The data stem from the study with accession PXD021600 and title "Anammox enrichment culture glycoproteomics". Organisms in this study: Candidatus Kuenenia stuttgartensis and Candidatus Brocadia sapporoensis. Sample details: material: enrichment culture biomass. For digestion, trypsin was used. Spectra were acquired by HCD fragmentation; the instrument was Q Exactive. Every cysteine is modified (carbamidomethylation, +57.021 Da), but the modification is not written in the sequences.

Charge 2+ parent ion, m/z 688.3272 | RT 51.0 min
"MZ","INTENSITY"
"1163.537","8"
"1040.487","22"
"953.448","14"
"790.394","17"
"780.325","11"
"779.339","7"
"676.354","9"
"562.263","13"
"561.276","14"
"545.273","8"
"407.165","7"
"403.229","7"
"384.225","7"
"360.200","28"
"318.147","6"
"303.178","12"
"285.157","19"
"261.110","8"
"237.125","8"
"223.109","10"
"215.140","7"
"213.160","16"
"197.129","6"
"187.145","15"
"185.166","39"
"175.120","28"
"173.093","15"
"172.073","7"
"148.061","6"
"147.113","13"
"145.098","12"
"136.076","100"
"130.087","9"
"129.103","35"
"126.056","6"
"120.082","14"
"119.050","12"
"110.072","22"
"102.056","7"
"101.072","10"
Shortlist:
  ATYSYNCIVER, 90%
Modified residues: only the fixed ones | Calculated monoisotopic mass: 1374.6238 Da | Mass error: +11.7 ppm | Intensity explained: 38% | Cleavages seen: 7 of 10 | Protein: Flavoredoxin (flr, A0A2C9CK93) | Species: Kuenenia stuttgartiensis | Neutral mass: 1374.640 Da
Annotation: immonium E 102.06, immonium Y 136.08, a2+ 145.10, b2+ 173.09, y1+ 175.12, b3-H2O+ 318.15, y3+ 403.23, y5+ 676.35, y6+ 790.39, y7+ 953.45, y8+ 1040.49